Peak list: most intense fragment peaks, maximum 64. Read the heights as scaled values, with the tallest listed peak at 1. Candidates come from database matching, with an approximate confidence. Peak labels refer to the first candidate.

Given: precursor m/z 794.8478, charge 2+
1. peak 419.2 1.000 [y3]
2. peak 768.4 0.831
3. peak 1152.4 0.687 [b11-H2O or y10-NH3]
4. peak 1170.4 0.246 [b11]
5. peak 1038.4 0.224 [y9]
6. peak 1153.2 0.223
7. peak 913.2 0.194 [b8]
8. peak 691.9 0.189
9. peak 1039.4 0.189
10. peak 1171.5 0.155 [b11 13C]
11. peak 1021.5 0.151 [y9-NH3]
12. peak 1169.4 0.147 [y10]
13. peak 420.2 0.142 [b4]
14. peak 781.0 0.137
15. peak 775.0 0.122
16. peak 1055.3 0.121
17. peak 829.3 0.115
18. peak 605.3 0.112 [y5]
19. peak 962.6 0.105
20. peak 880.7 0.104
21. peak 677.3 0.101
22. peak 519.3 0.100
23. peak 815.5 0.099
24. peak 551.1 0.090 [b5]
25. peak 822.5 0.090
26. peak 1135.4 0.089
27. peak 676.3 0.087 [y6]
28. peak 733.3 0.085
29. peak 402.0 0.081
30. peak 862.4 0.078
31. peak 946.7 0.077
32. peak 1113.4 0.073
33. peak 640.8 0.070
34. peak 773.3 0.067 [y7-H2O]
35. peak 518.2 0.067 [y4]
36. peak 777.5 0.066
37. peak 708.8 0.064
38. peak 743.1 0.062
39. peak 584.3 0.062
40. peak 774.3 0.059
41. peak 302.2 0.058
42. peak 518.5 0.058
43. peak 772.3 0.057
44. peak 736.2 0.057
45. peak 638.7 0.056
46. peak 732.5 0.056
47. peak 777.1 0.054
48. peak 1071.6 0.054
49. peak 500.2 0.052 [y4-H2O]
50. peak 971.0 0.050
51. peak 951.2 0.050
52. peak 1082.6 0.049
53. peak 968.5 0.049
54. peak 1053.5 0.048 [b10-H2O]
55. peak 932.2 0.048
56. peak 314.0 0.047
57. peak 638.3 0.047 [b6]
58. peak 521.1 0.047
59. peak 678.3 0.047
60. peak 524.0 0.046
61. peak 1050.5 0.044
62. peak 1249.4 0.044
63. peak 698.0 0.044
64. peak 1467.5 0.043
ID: AGYQMSC[+57.0215]DASVPFR
Confidence: 99%
Other possibilities: n/a
Modified residues: carbamidomethylation on C7
Chemical formula: C67H101N19O22S2
Calculated mass: 1587.6810 Da
Matched intensity: 44%
Cleavages seen: 7 of 13
Neutral mass: 1587.681 Da
Order not fixed by the main ion series: A1-Q4, C7-D8, P12-R14

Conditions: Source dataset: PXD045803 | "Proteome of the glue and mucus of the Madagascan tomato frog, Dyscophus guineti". The specimen is from Dyscophus guineti. The study asks which proteins give the defensive skin glue of the tomato frog Dyscophus guineti its adhesive properties. Glue (dorsal skin adhesive secretion) and mucus (limb skin secretion) from three adult frogs were compared by label-free shotgun proteomics, searched against a dorsal skin transcriptome. Sample details: time: adult. Cleavage enzyme: trypsin. These spectra were measured on Q Exactive. The fragment scans are low resolution (about ±0.5 m/z).